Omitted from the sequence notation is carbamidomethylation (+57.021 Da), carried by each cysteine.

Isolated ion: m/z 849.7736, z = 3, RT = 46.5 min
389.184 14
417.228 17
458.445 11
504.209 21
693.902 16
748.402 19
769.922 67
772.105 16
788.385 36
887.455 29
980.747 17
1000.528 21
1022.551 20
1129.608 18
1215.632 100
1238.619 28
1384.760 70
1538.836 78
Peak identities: 417.23 -> y4; 788.39 -> y7 +SHF; 887.46 -> y8 +V; 1000.53 -> y9 +L; 1215.63 -> y11 +SQ; 1538.84 -> y14 +PLL; 769.92 -> y14++; 389.18 -> int(PYQ); 504.21 -> int(PYQD)
Peptide candidates:
1. TGFPYQDLSPLLSQLVSHFGANR (0.90)
Formula: C116H175N31O34; Calculated monoisotopic mass: 2546.2918 Da; Precursor error: +2.8 ppm; Explained intensity: 64%; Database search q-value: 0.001; Measured neutral mass: 2546.299 Da; Residues whose order the peaks leave open: T1-S9, P10-L12, S13-Q14, S17-F19, G20-R23

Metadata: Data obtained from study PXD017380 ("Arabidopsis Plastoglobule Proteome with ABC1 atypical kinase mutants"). The origin of the sample is Arabidopsis thaliana. Sample details: strain: Col-0; time: 2.5 weeks growth; medium: soil, 16 hour photoperiod. The digestion used trypsin. Instrument used: Q Exactive.